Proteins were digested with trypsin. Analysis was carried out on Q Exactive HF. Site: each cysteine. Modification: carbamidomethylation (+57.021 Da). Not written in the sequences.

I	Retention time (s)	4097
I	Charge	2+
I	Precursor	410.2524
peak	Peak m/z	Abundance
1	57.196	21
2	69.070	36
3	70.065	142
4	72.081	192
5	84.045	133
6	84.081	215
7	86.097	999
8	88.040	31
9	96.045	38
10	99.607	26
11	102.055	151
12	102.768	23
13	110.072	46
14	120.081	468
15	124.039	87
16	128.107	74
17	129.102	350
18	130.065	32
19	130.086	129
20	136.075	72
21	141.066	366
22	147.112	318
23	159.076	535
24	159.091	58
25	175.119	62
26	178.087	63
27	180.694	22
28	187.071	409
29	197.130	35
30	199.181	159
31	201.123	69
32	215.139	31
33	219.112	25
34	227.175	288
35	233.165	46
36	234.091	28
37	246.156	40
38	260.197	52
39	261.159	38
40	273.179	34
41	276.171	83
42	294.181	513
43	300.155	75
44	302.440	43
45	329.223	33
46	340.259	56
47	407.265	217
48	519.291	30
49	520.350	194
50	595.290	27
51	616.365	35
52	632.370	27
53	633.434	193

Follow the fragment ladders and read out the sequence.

The precursor sits at m/z 410.2524 with charge 2+, so the neutral mass is 818.490 Da.

In the y series, reading runs from the C-terminus and begins at water plus a proton (19.018):
y1 147.112: +128.094 = K
y2 294.181: +147.069 = F
y3 407.265: +113.084 = L/I
y4 520.350: +113.085 = L/I
y5 633.434: +113.084 = L/I
From the last y ion to the intact peptide (MH+): 186.06 = a gap consistent with W, or A + D, or E + G

b ladder (N-terminus first), start = proton (1.007):
b 187.071: +186.064 = a gap consistent with W, or A + D, or E + G
b 300.155: +113.084 = L/I

Reading, N- to C-terminus: (186.064 Da)LLLFK (unresolved stretches are given as masses). I and L are not distinguished.

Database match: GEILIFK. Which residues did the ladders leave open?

The gap of 186.064 is GE, calculated 186.064.
Peptide mass: 818.490 Da (calculated).

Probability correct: 0.95
Peak annotations: 147.112 is y1, 294.181 is y2, 407.265 is y3, 520.350 is y4, 633.434 is y5, 187.071 is b2, 300.155 is b3, 129.102 is y1-H2O, 130.086 is y1-NH3, 276.171 is y2-H2O, 159.076 is a2, 199.181 is IL-CO internal, 227.175 is IL internal, 233.165 is IF-CO internal, 261.159 is IF internal, 340.259 is ILI internal, 84.045 is imm. E-H2O, 84.081 is imm. K-NH3, 86.097 is imm. L/I, 102.055 is imm. E, 120.081 is imm. F